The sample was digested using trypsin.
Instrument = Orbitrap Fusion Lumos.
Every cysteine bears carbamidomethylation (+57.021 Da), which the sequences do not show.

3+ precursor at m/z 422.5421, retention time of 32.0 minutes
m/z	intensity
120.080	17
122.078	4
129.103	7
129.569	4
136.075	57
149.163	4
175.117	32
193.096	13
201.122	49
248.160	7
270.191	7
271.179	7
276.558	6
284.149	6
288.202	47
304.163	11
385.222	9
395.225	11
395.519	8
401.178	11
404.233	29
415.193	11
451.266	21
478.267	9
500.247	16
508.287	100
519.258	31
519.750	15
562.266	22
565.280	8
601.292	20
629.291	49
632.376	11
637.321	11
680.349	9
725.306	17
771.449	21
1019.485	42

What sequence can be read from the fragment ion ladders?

The precursor's neutral mass is 1264.604 Da, given m/z 422.5421 and charge 3+.

Start at 19.018 (water plus a proton) and follow the y series from the C-terminus:
y1 175.117: +156.099 = R
y2 288.202: +113.085 = L/I
y3 451.266: +163.064 = Y
y4 508.287: +57.021 = G
y5 637.321: +129.034 = E
Spacing between the final y ion and MH+: 628.29 = a stretch that the mass alone does not identify

b series | from N-terminus | start H+ (1.007):
b 385.222: +384.215 = a stretch that the mass alone does not identify
b 500.247: +115.025 = D
b 629.291: +129.044 = E

Reading, N- to C-terminus: [384.215 Da]DEEGYLR (unresolved stretches are given as masses). Leu and Ile weigh the same, so both are written L.

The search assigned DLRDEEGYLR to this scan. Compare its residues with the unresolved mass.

Gap 384.215 -> DLR (384.212)
Whole peptide: calculated 1264.605 Da, measured 1264.604.

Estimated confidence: almost certain
Interpreted peaks:
136.075: imm(Y)
175.117: y1
201.122: a2
270.191: y2-H2O
271.179: y2-NH3
288.202: y2
385.222: b3
401.178: internal RDE
451.266: y3
500.247: b4
508.287: y4
519.258: y8++
601.292: a5
629.291: b5
637.321: y5
1019.485: y8-H2O